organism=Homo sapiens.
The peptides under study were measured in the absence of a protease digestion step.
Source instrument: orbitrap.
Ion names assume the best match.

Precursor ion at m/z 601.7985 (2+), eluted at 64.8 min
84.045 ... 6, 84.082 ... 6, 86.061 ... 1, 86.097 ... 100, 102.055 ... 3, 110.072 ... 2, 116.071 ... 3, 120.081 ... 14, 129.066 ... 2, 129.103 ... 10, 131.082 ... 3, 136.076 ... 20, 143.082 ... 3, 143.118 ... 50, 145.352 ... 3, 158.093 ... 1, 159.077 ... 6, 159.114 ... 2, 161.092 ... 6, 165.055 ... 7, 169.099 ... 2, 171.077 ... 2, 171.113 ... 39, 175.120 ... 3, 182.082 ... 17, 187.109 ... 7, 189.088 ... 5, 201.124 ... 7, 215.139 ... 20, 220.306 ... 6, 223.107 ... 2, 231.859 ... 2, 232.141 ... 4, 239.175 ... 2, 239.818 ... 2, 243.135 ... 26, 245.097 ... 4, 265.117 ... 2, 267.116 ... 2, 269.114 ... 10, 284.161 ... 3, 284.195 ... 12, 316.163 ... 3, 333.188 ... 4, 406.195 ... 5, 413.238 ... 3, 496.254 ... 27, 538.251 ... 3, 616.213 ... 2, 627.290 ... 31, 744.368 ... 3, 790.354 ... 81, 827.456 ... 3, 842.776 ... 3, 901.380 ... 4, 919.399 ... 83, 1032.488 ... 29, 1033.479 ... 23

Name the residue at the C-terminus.
Arginine, i.e. R.

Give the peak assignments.
Imm-E-18 at 84.05 | Imm-L/I at 86.10 | Imm-E at 102.06 | internal TG-28 at 131.08 | Imm-Y at 136.08 | a2 at 143.12 | y1-17 at 158.09 | internal TG at 159.08 | b2 at 171.11 | y1 at 175.12 | internal IE-28 at 215.14 | y2 at 232.14 | internal IE at 243.14 | internal YT at 265.12 | b3 at 284.20 | y3-17 at 316.16 | y3 at 333.19 | internal IEY at 406.20 | b4 at 413.24 | y4 at 496.25 | y5 at 627.29 | y6 at 790.35 | y7-18 at 901.38 | y7 at 919.40 | y8 at 1032.49

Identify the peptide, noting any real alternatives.
AVIEYMYTGR
Conf.: 99%

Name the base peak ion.
The peak at m/z 86.097 is the ion Imm-L/I, which here means the immonium ion of leucine or isoleucine.